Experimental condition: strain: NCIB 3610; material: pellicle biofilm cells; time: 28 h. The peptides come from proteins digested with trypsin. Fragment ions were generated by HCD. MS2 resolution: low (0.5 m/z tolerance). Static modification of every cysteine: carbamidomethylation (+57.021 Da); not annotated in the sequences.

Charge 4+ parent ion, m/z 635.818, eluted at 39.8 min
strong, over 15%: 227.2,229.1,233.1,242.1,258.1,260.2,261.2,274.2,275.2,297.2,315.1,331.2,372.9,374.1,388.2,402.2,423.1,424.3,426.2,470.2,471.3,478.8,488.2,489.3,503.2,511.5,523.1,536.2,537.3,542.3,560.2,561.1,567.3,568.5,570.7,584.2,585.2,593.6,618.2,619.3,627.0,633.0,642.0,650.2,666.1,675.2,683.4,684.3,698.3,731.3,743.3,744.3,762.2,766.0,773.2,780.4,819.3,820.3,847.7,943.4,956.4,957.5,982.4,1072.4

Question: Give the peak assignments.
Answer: 242.1 y2-18, 260.2 y2, 275.2 b2, 331.2 y3, 388.2 b3, 402.2 y4, 489.3 y5, 503.2 b4, 542.3 y6-18, 560.2 y6, 561.1 y6 M+1, 666.1 b5, 675.2 y7, 698.3 b11^2+, 762.2 y8, 780.4 b12^2+, 819.3 y9, 820.3 y9 M+1, 982.4 y10

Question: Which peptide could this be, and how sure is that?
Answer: HHIDYKLDIYPYYGSDASAAIK (99%)

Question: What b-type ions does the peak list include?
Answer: b2, b3, b4, b5, b11 and b12.

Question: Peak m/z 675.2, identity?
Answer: The peak at m/z 675.2 is the ion y7, which here means the last 7 residues (DASAAIK), charge 1+.

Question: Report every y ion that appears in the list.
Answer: y2, y3, y4, y5, y6, y7, y8, y9 and y10.

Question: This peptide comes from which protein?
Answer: Putative aminopeptidase YhfE (yhfE, O07603), residues 281 to 302.